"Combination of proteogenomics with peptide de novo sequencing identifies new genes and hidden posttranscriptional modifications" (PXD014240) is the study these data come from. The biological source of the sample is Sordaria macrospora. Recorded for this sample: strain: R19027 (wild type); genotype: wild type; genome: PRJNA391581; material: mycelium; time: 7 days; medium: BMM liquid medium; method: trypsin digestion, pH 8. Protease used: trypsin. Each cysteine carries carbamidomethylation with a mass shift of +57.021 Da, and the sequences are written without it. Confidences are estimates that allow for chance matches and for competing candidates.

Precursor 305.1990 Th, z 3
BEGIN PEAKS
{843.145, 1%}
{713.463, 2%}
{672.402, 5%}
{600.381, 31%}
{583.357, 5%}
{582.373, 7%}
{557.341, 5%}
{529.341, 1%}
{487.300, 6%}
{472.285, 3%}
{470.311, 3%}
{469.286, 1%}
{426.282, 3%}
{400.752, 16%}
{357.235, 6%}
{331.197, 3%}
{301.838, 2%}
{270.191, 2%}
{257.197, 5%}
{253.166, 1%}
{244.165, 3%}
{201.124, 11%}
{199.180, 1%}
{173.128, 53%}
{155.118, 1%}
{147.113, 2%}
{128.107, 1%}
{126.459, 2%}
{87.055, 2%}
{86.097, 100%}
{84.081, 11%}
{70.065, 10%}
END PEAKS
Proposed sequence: LSLLRSPK
Probability correct: 0.99
Modifications: none
Formula: C41H76N12O11
Error: -0.5 ppm
Matched intensity: 89%
Bonds covered: 7 of 7
Taxon: Sordaria macrospora
Precursor neutral mass: 912.575 Da
Order not shown by the fragments: none
Identified fragments:
147.113  y1
244.165  y2
331.197  y3
487.300  y4
600.381  y5
713.463  y6
357.235  y6^2
400.752  y7^2
201.124  b2
469.286  y4-18
582.373  y5-18
583.357  y5-17
173.128  a2
270.191  internal-LR
470.311  internal-SLLR
70.065  P immonium
84.081  K-17 immonium
86.097  L/I immonium